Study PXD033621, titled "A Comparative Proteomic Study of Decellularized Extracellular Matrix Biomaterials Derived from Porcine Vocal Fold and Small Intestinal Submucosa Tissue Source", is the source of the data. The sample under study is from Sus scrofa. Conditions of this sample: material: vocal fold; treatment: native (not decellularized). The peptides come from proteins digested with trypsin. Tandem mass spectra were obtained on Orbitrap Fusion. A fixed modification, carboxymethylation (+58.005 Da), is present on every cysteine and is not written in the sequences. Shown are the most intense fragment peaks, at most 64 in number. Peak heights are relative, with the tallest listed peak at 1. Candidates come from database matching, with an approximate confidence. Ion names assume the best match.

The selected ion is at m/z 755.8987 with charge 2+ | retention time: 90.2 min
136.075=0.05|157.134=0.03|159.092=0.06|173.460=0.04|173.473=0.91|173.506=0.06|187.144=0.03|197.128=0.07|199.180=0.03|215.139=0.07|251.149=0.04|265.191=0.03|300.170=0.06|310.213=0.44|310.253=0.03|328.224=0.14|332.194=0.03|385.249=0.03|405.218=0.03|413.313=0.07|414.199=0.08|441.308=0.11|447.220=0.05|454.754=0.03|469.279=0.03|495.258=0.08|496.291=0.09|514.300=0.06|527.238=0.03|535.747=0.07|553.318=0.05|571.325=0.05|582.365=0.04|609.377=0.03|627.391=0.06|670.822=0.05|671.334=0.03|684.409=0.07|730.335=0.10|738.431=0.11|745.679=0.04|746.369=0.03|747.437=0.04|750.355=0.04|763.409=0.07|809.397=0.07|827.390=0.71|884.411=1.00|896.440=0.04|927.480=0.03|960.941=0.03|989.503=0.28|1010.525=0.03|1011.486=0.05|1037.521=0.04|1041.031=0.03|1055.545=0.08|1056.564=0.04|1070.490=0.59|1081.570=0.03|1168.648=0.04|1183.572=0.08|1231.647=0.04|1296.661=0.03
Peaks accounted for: 159.092: imm W, 187.144: a2, 197.128: b2-H2O, 215.139: b2, 300.170: LW internal, 310.213: b3-H2O, 328.224: b3, 332.194: y4, 413.313: a4, 414.199: y9^2, 441.308: b4, 447.220: y5, 514.300: TLLW internal, 527.238: y11-NH3^2, 535.747: y11^2, 609.377: b5-H2O, 627.391: b5, 684.409: b6, 730.335: y8, 827.390: y9, 884.411: y10, 1070.490: y11, 1183.572: y12, 1296.661: y13
Proposed peptide: ITLLWGPPADDGGAK (prob. 0.99)
Calculated mass: 1509.7827 Da
Precursor error: +0.1 ppm
Intensity explained: 58%
Backbone bonds with an ion: 8 of 14
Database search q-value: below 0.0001
Precursor neutral mass: 1509.783 Da